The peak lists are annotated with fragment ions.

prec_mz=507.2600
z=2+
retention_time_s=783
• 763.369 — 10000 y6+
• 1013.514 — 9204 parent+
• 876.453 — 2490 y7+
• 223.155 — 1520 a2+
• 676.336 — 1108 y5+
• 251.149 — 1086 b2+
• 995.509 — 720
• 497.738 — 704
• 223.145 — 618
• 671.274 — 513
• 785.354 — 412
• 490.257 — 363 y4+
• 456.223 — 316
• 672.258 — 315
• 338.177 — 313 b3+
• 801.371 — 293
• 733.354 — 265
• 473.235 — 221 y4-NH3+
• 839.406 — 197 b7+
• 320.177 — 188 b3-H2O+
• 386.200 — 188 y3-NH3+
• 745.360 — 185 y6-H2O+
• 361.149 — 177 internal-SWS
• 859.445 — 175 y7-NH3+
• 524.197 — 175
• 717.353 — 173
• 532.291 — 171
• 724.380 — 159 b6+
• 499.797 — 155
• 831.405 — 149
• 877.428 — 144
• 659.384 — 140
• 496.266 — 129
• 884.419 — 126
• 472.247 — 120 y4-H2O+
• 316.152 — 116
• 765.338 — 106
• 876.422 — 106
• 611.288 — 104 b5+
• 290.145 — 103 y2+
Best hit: HISWSIDR, 0.99
Mods: none
Calculated monoisotopic mass: 1012.5090 Da
Precursor error: -3.5 ppm
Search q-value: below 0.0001
From protein: Phospholipid-transporting ATPase accessory subunit CDC50 (CDC50, P25656)
Protein positions: 221-228
Taxon: Saccharomyces cerevisiae
Measured neutral mass: 1012.505 Da
Order not shown by the fragments: none

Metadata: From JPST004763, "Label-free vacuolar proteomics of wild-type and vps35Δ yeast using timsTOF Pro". Organism: Saccharomyces cerevisiae. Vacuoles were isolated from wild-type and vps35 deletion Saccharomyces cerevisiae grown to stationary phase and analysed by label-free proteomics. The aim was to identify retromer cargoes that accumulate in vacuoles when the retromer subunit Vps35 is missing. Conditions of this sample: strain: BY4741; material: isolated vacuoles; genotype: vps35 deletion; time: stationary phase. Protease: trypsin. These spectra were measured on timsTOF Pro.